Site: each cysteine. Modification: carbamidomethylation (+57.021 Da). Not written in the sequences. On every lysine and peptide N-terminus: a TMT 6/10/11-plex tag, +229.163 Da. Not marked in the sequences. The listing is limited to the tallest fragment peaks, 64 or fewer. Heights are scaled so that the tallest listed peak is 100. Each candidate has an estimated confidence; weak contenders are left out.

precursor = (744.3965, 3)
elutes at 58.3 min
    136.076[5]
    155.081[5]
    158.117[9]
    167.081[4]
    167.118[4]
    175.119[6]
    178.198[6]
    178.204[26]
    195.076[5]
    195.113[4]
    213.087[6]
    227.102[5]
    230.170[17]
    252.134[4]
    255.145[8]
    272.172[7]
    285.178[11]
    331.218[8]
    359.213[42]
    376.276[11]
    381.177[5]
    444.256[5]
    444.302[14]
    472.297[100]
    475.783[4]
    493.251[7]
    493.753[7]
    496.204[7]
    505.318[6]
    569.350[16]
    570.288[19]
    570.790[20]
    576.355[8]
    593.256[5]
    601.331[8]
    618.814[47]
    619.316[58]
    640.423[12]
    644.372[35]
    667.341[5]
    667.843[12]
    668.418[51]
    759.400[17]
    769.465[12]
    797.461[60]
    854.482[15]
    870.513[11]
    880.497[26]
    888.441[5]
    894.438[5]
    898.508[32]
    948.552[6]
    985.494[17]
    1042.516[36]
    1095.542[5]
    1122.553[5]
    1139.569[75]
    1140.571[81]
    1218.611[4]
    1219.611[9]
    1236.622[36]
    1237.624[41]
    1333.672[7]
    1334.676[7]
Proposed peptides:
1. ELPVETPPPGPEDSLATPR [0.99]
PTMs: only the fixed ones; Formula: C96[13C]4H160N23[15N]O33; Explained intensity: 86%; Bond coverage: 16 of 18; Organism: Mus musculus; Observed mass: 2230.168 Da; Residues whose order the peaks leave open: S14-L15, A16-T17
Assignments:
ion	m/z
y1	175.12
y2	272.17
y4	444.26
y6	644.37
y7	759.40
y8	888.44
y9	985.49
y9^2	493.25
y10	1042.52
y11	1139.57
y11^2	570.29
y12	1236.62
y12^2	618.81
y13	1333.67
y13^2	667.34
b1	359.21
b2	472.30
b3	569.35
b4	668.42
b5	797.46
b6	898.51
y2-NH3	255.15
y12-H2O	1218.61
b6-H2O	880.50
a1	331.22
a2	444.30
a4	640.42
a5	769.47
a6	870.51
internal-PG	155.08
internal-PP-CO	167.12
internal-PP	195.11
internal-PE	227.10
internal-PPG	252.13
internal-PGPE	381.18
internal-PGPED	496.20
internal-PPGPED	593.26
intact tag	230.17
y9^2+i	493.75
y11^2+i	570.79
y12^2+i	619.32
y11+i	1140.57
y12+i	1237.62
y13+i	1334.68

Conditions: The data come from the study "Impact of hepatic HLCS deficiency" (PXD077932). Organism: Mus musculus. Experimental condition: run type: fraction series; material: liver; genotype: Hlcs floxed; time: 24 h fasted; tmt mix: eGFP-injected control and iCre-injected Hlcs liver knockout; fraction: 24. Digestion protease: trypsin. Setup: Orbitrap Fusion Lumos, HCD.